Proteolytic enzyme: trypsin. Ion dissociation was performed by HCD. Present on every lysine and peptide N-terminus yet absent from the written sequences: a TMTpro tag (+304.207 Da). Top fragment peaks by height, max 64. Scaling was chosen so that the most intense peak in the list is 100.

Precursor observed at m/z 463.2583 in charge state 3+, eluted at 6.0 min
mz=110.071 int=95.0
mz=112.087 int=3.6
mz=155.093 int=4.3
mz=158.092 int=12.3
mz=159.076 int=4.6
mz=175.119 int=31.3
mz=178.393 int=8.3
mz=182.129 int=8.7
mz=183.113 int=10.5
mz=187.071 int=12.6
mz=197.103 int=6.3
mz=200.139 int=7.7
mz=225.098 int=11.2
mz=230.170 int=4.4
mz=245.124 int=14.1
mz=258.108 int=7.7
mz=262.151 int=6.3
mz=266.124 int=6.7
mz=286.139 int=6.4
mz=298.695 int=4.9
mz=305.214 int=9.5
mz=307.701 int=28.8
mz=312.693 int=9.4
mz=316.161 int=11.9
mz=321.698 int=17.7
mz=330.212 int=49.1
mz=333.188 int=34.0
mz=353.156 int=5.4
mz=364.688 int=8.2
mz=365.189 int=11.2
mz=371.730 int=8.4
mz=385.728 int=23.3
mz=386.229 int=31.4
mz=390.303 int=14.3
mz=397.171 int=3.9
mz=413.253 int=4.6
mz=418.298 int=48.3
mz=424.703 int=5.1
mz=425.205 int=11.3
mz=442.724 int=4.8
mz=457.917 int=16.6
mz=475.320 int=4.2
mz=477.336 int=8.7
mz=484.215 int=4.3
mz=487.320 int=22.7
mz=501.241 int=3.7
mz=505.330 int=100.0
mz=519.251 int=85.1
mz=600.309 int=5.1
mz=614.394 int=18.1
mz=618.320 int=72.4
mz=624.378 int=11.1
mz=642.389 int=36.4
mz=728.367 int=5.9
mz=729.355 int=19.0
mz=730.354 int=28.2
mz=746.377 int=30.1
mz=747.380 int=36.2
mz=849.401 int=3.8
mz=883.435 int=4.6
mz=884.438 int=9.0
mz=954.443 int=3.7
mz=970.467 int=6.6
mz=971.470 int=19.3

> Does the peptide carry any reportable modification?
Modifications to report: none.

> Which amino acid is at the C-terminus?
Arginine (R)

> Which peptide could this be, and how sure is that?
LSHQVGEASR (very high)

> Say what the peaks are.
- 175.119: y1
- 262.151: y2
- 333.188: y3
- 519.251: y5
- 618.320: y6
- 746.377: y7
- 883.435: y8
- 970.467: y9
- 418.298: b1
- 505.330: b2
- 642.389: b3
- 321.698: b3++
- 385.728: b4++
- 158.092: y1-NH3
- 245.124: y2-NH3
- 316.161: y3-NH3
- 501.241: y5-H2O
- 600.309: y6-H2O
- 728.367: y7-H2O
- 729.355: y7-NH3
- 364.688: y7-H2O++
- 487.320: b2-H2O
- 624.378: b3-H2O
- 312.693: b3-H2O++
- 390.303: a1
- 477.336: a2
- 614.394: a3
- 159.076: internal-AS
- 187.071: internal-GE
- 197.103: internal-SH-CO
- 225.098: internal-SH
- 258.108: internal-GEA
- 266.124: internal-HQ
- 286.139: internal-VGE
- 353.156: internal-SHQ
- 110.071: imm(H)
- 112.087: imm(R-NH3)
- 305.214: intact tag